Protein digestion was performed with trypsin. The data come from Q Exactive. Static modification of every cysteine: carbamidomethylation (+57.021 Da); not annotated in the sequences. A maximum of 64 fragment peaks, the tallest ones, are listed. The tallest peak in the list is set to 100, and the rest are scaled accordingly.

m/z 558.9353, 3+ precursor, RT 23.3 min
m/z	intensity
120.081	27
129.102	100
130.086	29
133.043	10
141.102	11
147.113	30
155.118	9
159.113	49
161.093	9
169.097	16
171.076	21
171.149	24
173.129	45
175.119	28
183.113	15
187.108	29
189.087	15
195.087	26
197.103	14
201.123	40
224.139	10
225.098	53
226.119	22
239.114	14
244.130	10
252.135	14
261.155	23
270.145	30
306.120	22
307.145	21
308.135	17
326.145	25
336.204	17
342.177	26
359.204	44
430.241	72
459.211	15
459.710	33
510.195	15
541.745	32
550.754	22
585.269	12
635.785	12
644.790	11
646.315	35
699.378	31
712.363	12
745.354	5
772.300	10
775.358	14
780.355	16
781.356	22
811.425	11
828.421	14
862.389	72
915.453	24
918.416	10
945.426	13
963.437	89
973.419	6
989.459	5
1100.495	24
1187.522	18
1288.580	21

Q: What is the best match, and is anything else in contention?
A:
1. VSTVTSHTSESEAPSR - confident

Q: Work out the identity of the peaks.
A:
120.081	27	unknown
129.102	100	unknown
130.086	29	unknown
133.043	10	unknown
141.102	11	unknown
147.113	30	unknown
155.118	9	unknown
159.113	49	a2
161.093	9	int(ST-CO)
169.097	16	b2-H2O
171.076	21	int(ST-H2O)
171.149	24	unknown
173.129	45	int(TV-CO)
175.119	28	y1
183.113	15	int(TV-H2O)
187.108	29	b2
189.087	15	int(ST)
195.087	26	unknown
197.103	14	int(SH-CO)
201.123	40	int(TV)
224.139	10	unknown
225.098	53	int(SH)
226.119	22	unknown
239.114	14	int(HT)
244.130	10	unknown
252.135	14	unknown
261.155	23	unknown
270.145	30	b3-H2O
306.120	22	unknown
307.145	21	unknown
308.135	17	int(TSH-H2O)
326.145	25	int(TSH)
336.204	17	unknown
342.177	26	y3-NH3
359.204	44	y3
430.241	72	y4
459.211	15	unknown
459.710	33	unknown
510.195	15	unknown
541.745	32	y10-H2O(2+)
550.754	22	y10(2+)
585.269	12	unknown
635.785	12	y12-H2O(2+)
644.790	11	y12(2+)
646.315	35	y6
699.378	31	unknown
712.363	12	b7
745.354	5	unknown
772.300	10	unknown
775.358	14	y7
780.355	16	unknown
781.356	22	unknown
811.425	11	unknown
828.421	14	unknown
862.389	72	y8
915.453	24	unknown
918.416	10	unknown
945.426	13	y9-H2O
963.437	89	y9
973.419	6	unknown
989.459	5	unknown
1100.495	24	y10
1187.522	18	y11
1288.580	21	y12

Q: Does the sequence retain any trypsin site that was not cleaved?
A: No, none.